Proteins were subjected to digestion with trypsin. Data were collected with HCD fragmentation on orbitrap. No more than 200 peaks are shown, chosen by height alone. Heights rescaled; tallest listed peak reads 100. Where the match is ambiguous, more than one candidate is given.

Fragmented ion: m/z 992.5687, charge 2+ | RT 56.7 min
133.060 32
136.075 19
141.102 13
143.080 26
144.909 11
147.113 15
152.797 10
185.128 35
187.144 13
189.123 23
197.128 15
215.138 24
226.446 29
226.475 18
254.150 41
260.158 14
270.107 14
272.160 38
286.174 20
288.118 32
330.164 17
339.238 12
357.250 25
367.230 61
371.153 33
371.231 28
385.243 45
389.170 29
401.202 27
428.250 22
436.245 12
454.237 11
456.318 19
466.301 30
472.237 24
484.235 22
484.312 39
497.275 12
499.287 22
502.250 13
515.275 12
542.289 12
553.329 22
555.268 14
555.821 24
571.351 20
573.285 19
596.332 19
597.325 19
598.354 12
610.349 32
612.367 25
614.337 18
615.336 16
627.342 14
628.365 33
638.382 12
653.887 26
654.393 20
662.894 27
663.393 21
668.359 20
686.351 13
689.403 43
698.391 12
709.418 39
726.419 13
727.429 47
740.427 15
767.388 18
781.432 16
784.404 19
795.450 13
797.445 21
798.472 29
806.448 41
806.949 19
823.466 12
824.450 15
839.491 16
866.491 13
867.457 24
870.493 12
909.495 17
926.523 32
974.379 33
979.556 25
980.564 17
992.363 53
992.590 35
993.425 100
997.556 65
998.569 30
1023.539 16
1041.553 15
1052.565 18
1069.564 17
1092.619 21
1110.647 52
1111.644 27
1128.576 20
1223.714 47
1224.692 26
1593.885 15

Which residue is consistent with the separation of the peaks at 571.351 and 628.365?
The match is glycine (G): gap 57.014, residue mass 57.021.

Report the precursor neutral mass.
In daltons, 1983.123, from (m/z − 1.00728) × 2.

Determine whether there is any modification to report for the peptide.
No modification to report.

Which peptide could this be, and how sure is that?
LASIVSGVAQALLTADTLAAV
Posterior probability: 99%

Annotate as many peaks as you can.
b11 997.556
b4-H2O 367.230
b12 1110.647
b13 1223.714
b8 727.429
b4 385.243
b3-H2O 254.150
b8-H2O 709.418
b5 484.312
b3 272.160
b2 185.128
b7 628.365
b7-H2O 610.349
b10 926.523
int TAD 288.118
b5-H2O 466.301
b9 798.472
int LTAD 401.202
b12 isotope 1111.644
b11-H2O 979.556
a4 357.250
y2 189.123
b6-H2O 553.329
b12-H2O 1092.619
b6 571.351
int LTA 286.174
a5 456.318
b11-H2O isotope 980.564
b10-NH3 909.495
int DTL 330.164
b17-H2O 1593.885
y3 260.158
int TAD-H2O 270.107

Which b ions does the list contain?
b2, b3, b4, b5, b6, b7, b8, b9, b10, b11, b12 and b13.

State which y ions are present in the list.
y2 and y3.

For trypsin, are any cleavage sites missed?
Missed sites: 0.